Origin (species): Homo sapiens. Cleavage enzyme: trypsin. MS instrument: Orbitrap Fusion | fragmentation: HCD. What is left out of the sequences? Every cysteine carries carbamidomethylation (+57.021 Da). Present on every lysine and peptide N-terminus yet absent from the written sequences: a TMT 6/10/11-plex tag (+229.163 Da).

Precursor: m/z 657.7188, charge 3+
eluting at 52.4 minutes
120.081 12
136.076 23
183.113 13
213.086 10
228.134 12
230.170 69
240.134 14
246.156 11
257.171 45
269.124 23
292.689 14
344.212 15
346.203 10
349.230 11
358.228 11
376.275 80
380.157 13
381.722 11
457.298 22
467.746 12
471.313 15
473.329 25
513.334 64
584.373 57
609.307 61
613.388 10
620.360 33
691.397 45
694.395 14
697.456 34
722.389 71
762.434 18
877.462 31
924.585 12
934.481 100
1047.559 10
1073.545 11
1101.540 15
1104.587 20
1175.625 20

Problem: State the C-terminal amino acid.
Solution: Lysine (K)

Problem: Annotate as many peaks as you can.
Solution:
immonium Y	136.076
internal-GIG	228.134
whole tag	230.170
y2^2+	257.171
y3^2+	292.689
b1	344.212
y4^2+	349.230
y1	376.275
b2	457.298
y2	513.334
y3	584.373
b3	620.360
b4	691.397
y4	697.456
b5	762.434
b6	877.462
y7	924.585
b7	934.481
b8	1047.559
b9	1104.587
b10	1175.625

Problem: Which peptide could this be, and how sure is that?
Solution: NLYAAN(deam)GIGAVLAHK
Certainty: near certain, 99%
Alternative assignments: nothing close

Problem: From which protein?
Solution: RNA polymerase-associated protein CTR9 homolog (CTR9, Q6PD62), residues 646 to 660.

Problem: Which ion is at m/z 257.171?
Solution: The identity of the m/z 257.171 peak is y2^2+: the last 2 residues (HK), charge 2+.

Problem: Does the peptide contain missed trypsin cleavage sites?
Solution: Missed cleavages: none.

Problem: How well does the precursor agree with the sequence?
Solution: Expected m/z 657.7191; deviation -0.5 ppm.